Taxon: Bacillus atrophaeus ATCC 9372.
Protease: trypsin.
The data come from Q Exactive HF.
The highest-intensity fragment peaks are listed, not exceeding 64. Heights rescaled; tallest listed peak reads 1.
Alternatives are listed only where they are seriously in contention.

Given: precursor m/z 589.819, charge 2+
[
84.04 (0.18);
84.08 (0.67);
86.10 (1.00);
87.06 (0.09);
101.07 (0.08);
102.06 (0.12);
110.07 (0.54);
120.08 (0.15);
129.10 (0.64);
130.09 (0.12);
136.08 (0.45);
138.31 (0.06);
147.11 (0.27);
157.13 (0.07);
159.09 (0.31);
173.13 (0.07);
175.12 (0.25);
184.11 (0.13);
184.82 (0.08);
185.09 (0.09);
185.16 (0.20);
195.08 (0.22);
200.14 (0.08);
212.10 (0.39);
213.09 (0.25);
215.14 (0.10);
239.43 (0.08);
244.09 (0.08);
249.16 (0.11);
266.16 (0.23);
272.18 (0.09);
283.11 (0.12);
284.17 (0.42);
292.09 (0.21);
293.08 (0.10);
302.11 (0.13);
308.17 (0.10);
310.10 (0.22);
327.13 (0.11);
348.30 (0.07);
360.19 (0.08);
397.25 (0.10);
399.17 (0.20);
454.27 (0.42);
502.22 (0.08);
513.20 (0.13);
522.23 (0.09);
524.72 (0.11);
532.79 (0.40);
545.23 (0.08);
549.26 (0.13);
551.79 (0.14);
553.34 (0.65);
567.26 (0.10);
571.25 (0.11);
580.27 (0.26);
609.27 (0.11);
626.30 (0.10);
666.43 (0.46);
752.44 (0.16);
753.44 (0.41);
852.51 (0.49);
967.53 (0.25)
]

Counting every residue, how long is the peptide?
It contains 10 residues.

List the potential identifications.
{"NPDWIVGLHK": "99%"}

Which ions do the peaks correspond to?
84.08 imm K-NH3 | 86.10 imm L/I | 87.06 a1 | 110.07 imm H | 129.10 y1-H2O | 130.09 y1-NH3 | 147.11 y1 | 159.09 imm W | 184.11 a2 | 185.09 internal PD-CO | 195.08 b2-NH3 | 212.10 b2 | 213.09 internal PD | 266.16 y2-H2O | 284.17 y2 | 302.11 internal DW | 308.17 internal GLH | 310.10 b3-NH3 | 327.13 b3 | 397.25 y3 | 399.17 internal PDW | 454.27 y4 | 513.20 b4 | 532.79 y9(2+) | 553.34 y5 | 609.27 b5-NH3 | 626.30 b5 | 666.43 y6 | 852.51 y7 | 967.53 y8

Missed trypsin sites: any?
None present.

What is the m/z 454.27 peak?
mz=454.27; ion=y4; description=the last 4 residues (GLHK), charge 1+

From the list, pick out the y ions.
y1, y2, y3, y4, y5, y6, y7, y8 and y9.

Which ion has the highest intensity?
m/z 86.10 represents imm L/I, namely the immonium ion of leucine or isoleucine.